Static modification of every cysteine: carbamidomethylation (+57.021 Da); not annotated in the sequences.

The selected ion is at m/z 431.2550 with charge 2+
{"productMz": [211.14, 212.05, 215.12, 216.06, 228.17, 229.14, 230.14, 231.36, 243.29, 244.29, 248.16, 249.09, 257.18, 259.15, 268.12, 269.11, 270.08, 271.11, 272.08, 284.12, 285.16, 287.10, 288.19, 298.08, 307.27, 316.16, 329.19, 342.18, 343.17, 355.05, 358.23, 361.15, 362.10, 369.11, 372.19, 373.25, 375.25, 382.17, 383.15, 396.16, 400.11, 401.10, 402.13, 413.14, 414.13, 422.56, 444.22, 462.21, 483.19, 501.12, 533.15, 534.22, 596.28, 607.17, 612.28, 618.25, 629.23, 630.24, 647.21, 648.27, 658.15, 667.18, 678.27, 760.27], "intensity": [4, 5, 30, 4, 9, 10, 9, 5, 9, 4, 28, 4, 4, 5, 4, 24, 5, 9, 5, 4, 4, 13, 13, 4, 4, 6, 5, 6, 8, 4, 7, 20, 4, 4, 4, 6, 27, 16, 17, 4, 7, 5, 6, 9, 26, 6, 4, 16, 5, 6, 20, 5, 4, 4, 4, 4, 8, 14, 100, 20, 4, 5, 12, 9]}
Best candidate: TLNATLTK
Certainty: 0.99
Calculated mass: 860.4967 Da
Error: -1.5 ppm
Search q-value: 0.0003
From protein: Serine protease Do-like HtrB (htrB, Q9R9I1)
Position in protein: 444-451
Taxon: Bacillus subtilis
Measured neutral mass: 860.495 Da
Order taken from the database: T7-K8
Fragment matches: 215.12 b_2 | 248.16 y_2 | 329.19 b_3 | 343.17 y_3-H2O | 361.15 y_3 | 362.10 y_3 iso1 | 382.17 b_4-H2O | 383.15 b_4-NH3 | 400.11 b_4 | 444.22 y_4-H2O | 462.21 y_4 | 483.19 b_5-H2O | 501.12 b_5 | 533.15 y_5 | 534.22 y_5 iso1 | 596.28 b_6-H2O | 629.23 y_6-H2O | 630.24 y_6-NH3 | 647.21 y_6 | 648.27 y_6 iso1 | 760.27 y_7

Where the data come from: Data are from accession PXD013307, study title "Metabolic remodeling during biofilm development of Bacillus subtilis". organism=Bacillus subtilis subsp. subtilis NCIB 3610 = ATCC 6051 = DSM 10. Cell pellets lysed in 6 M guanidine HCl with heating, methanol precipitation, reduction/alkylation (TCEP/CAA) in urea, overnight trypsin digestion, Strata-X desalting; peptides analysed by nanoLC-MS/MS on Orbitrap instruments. Recorded for this sample: strain: NCIB 3610; material: pellicle biofilm cells; time: 32 h. Proteolysis was carried out with trypsin. Peptides were fragmented with HCD. Fragment m/z values are accurate only to about 0.5.